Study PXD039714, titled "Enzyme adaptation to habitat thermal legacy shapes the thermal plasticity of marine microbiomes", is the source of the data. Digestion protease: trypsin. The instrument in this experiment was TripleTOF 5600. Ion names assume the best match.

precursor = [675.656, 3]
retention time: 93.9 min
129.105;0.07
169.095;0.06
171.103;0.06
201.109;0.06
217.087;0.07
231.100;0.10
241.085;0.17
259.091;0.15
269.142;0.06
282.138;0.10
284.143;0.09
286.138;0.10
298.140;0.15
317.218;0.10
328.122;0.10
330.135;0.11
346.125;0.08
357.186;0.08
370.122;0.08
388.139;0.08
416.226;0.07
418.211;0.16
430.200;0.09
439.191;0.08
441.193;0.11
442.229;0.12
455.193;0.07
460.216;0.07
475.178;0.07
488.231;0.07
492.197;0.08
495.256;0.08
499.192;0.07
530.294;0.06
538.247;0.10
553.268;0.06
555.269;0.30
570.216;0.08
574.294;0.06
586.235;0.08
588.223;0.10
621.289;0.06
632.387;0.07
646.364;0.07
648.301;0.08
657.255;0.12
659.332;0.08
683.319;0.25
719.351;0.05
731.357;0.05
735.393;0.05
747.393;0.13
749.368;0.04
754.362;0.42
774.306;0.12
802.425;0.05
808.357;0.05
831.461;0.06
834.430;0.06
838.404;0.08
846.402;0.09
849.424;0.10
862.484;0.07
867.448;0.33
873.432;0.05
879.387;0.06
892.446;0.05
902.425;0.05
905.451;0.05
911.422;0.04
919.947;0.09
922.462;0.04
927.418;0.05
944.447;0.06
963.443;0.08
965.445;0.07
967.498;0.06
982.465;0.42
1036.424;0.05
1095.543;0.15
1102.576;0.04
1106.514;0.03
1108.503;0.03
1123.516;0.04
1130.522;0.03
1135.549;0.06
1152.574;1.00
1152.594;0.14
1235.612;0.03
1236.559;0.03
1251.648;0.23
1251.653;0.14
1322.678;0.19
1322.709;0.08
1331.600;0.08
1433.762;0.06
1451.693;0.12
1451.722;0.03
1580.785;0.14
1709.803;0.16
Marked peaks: 418.211 is y3, 555.269 is y4, 683.319 is y5, 754.362 is y6, 867.448 is y7, 982.465 is y8, 1095.543 is y9, 1152.574 is y10, 1251.648 is y11, 1322.678 is y12, 1451.722 is y13, 1580.785 is y14, 1709.803 is y15, 919.947 is y16++, 963.443 is y17++, 774.306 is b7, 538.247 is y4-NH3, 849.424 is y7-H2O, 965.445 is y8-NH3, 1135.549 is y10-NH3, 846.402 is y15-H2O++, 911.422 is y16-NH3++, 169.095 is b2-H2O, 298.140 is b3-H2O, 259.091 is int EE, 286.138 is int GLD, 346.125 is int SEE
Candidate: VSEEEEAVGLDLAQHNER [0.70]; or VTDEEEAVGLDLAQHNER [0.25]
Neutral mass: 2023.946 Da